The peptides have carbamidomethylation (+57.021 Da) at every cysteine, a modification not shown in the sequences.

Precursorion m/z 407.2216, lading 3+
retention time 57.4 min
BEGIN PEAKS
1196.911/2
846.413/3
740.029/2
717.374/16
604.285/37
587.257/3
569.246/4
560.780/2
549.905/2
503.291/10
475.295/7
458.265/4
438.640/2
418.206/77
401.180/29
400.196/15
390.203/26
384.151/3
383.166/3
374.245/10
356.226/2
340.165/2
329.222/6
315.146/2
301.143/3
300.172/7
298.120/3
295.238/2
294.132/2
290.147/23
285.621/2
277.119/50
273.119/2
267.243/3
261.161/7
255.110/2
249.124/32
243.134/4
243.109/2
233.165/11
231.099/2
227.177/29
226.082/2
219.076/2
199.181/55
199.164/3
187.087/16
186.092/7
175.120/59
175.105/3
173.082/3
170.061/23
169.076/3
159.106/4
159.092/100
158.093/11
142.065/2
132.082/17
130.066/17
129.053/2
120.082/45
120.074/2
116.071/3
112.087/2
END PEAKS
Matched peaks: y1 +R = 175.120, y2 +D = 290.147, y3 +Q = 418.206, y4 +W = 604.285, y5 +L = 717.374, y6 +E = 846.413, b2 +LI = 227.177, b3 +F = 374.245, b4 +E = 503.291, y1-NH3 = 158.093, y2-NH3 = 273.119, y3-H2O = 400.196, y3-NH3 = 401.180, y4-NH3 = 587.257, y4-NH3++ = 294.132, a2 = 199.181, a4 = 475.295, int IF-CO = 233.165, int EL = 243.134, int FE-CO = 249.124, int IF = 261.161, int FE = 277.119, int LW = 300.172, int WQ = 315.146, int IFE = 390.203, imm. R-NH3 = 112.087, imm. F = 120.082, imm. W = 159.092
Likeliest peptide: LIFELWQDR
Match probability: 0.99
Alternative assignments: none in contention
Elemental formula: C58H86N14O15
Monoisotopic mass: 1218.6397 Da
Bond coverage: 7 of 8
Residues the ladder does not order: none

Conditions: Species: Homo sapiens. The sample was digested using trypsin. MS2 fragmentation method: HCD.